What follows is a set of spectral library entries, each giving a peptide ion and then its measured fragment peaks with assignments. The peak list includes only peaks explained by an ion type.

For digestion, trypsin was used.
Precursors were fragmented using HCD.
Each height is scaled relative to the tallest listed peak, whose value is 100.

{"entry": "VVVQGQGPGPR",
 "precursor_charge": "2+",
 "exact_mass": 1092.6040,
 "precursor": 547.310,
 "ms2": [[112.087, 7, "immonium R-NH3"], [158.093, 12, "y1-NH3"], [171.150, 100, "a2"], [175.120, 42, "y1"], [199.145, 70, "b2"], [228.136, 17, "VQ internal"], [426.247, 9, "y4"], [466.245, 7, "y5-NH3"], [483.272, 18, "y5"], [611.332, 6, "y6"], [668.350, 75, "y7"], [779.384, 19, "y8-NH3"], [796.409, 57, "y8"], [895.478, 70, "y9"]]}
Probability: 99%